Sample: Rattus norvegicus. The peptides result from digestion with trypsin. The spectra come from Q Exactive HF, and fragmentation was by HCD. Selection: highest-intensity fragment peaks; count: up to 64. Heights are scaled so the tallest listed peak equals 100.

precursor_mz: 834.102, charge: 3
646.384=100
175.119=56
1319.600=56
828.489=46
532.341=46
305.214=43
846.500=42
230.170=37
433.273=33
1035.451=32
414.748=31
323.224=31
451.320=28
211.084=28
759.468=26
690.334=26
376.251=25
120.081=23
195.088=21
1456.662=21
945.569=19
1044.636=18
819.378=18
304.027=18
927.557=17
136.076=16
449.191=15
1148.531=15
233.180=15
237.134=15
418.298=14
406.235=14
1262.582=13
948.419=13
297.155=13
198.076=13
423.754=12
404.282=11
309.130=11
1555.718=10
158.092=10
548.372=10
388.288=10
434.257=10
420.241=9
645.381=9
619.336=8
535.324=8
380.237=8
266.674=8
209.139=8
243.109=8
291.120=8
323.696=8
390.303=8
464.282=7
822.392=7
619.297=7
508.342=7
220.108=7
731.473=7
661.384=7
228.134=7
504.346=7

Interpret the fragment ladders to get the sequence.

The precursor's neutral mass is 2499.284 Da, given m/z 834.102 and charge 3+.

y ladder as read from the C-terminus, with water plus a proton (19.018) as the base:
y1 175.119: +156.101 = R
y? 619.297: +444.178 = an unassigned stretch
y? 690.334: +71.037 = A
y? 819.378: +129.044 = E
y? 948.419: +129.041 = E
y? 1035.451: +87.032 = S
y? 1148.531: +113.080 = L/I
y? 1262.582: +114.051 = N
y? 1319.600: +57.018 = G
y? 1456.662: +137.062 = H
y? 1555.718: +99.056 = V
Subtracting the last y ion from MH+: 944.57 = an unassigned stretch

The b ions, taken from the N-terminus, build up from a proton (1.007):
b1 376.251: +375.244 = A with the terminal +304.21
b2 433.273: +57.022 = G
b3 532.341: +99.068 = V
b4 646.384: +114.043 = N
b5 759.468: +113.084 = L/I
b6 846.500: +87.032 = S
b7 945.569: +99.069 = V
b8 1044.636: +99.067 = V

Result: [+304.2071]-AGVNLSVVHGNLSEEA{444.178}R, incomplete where a mass is shown. Any L could be I.

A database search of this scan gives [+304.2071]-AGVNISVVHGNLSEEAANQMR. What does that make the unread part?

The gap of 444.178 is ANQM, calculated 444.179.
Total: 2499.282 Da calculated, 2499.284 Da from the precursor.

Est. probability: 0.99
Identified fragments: b(4) (646.38), y(1) (175.12), y(12) (1319.60), b(6)-18 (828.49), b(3) (532.34), whole tag (305.21), b(6) (846.50), b(2) (433.27), y(9) (1035.45), b(5) (759.47), y(6) (690.33), b(1) (376.25), internal HG (195.09), y(13) (1456.66), b(7) (945.57), b(8) (1044.64), y(7) (819.38), b(7)-18 (927.56), y(10) (1148.53), internal VH (237.13), y(11) (1262.58), y(8) (948.42), internal HGN (309.13), y(14) (1555.72), y(1)-17 (158.09), internal VH-28 (209.14), internal NQ (243.11), y(5) (619.30), a(5) (731.47), internal NI (228.13), a(3) (504.35)